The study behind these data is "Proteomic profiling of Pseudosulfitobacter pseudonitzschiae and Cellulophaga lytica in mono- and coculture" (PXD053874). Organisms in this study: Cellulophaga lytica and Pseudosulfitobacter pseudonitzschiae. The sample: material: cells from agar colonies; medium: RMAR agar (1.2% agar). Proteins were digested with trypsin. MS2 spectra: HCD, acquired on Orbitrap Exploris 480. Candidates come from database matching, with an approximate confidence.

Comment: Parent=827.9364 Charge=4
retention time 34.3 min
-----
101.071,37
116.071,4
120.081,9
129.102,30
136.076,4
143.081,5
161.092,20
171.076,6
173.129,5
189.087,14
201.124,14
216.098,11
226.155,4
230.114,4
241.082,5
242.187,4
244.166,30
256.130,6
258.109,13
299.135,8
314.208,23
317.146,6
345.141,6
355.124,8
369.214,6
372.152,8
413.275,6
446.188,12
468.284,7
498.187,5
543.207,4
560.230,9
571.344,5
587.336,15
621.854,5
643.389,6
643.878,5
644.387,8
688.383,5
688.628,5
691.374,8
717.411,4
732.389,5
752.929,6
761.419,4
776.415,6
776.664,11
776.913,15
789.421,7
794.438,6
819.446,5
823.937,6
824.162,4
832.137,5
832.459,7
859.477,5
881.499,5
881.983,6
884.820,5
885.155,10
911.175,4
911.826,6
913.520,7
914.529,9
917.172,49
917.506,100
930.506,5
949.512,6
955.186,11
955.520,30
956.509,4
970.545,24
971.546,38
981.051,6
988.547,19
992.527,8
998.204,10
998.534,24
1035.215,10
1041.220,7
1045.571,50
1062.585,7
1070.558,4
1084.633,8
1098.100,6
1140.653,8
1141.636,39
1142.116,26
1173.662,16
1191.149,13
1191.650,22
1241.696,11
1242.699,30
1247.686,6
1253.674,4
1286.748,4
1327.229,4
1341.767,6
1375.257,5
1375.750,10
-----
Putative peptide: TSQENPGTIVSAYKDNVAFIKGPTVTQFAPK (prob. 0.99)
PTMs: none
Calculated mass: 3307.7089 Da
Explained intensity: 63%
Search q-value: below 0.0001
Taxon: Cellulophaga lytica
Fragment assignments:
  917.506 y26^3 iso1
  1045.571 y10
  917.172 y26^3
  101.071 Imm-Q
  244.166 y2
  955.520 y27^3 iso1
  129.102 y1-H2O
  970.545 y9-H2O
  998.534 y28^3 iso1
  314.208 TIV internal
  1191.650 y22^2 iso1
  161.092 a2
  988.547 y9
  1173.662 y11
  587.336 y11^2
  189.087 b2
  1191.149 y22^2
  446.188 b4
  955.186 y27^3
  1375.750 y26^2 iso1
  998.204 y28^3
  885.155 y25^3 iso1
  120.081 Imm-F
  560.230 b5
  372.152 QEN internal
  299.135 b3-H2O
  691.374 y6
  468.284 PGTIV internal
  1062.585 y19^2
  794.438 y22^3
  317.146 b3
  256.130 PGT internal
  1098.100 y20^2
  369.214 PGTI internal
  752.929 y14^2
  345.141 SQE internal
  981.051 y18^2
  1247.686 y23^2
  171.076 b2-H2O
  1375.257 y26^2
  832.137 y23^3
  859.477 y16^2
  643.878 y12^2
  884.820 y25^3
  543.207 b5-NH3
  226.155 y2-H2O
  136.076 Imm-Y
  1286.748 y12
  717.411 y13^2
  761.419 y21^3